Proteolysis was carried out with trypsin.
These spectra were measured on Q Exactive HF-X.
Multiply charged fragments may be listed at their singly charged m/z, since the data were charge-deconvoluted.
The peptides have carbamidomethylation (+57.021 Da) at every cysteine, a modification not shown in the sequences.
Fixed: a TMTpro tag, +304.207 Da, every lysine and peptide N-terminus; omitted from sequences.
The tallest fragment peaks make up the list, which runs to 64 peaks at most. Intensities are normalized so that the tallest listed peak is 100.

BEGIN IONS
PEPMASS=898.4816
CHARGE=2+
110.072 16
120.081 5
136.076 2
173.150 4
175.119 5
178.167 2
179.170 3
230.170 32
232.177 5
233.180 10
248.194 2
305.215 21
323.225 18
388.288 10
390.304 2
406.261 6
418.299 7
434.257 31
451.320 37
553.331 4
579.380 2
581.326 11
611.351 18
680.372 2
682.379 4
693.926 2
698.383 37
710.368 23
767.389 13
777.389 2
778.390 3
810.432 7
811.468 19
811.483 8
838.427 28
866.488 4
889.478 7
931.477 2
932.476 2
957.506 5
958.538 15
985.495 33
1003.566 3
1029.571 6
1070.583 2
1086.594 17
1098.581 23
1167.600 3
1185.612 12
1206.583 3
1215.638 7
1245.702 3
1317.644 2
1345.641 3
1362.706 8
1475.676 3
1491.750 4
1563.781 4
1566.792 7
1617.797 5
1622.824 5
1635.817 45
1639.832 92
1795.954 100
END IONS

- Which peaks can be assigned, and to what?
  451.320 y1 +K, 611.351 y2 +C, 698.383 y3 +S, 811.468 y4 +L, 958.538 y5 +F, 1029.571 y6 +A, 1086.594 y7 +G, 1215.638 y8 +E, 1362.706 y9 +F, 434.257 b1 +E, 581.326 b2 +F, 710.368 b3 +E, 767.389 b4 +G, 838.427 b5 +A, 985.495 b6 +F, 1098.581 b7 +L, 1185.612 b8 +S, 1345.641 b9 +C, 680.372 y3-H2O, 1167.600 b8-H2O, 406.261 a1, 553.331 a2, 682.379 a3, 810.432 a5, 957.506 a6, 1070.583 a7, 1317.644 a9, 889.478 prec-H2O 2+, 1795.954 prec, 120.081 F immonium, 305.215 whole tag

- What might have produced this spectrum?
  EFEGAFLSCK - near certain, 99%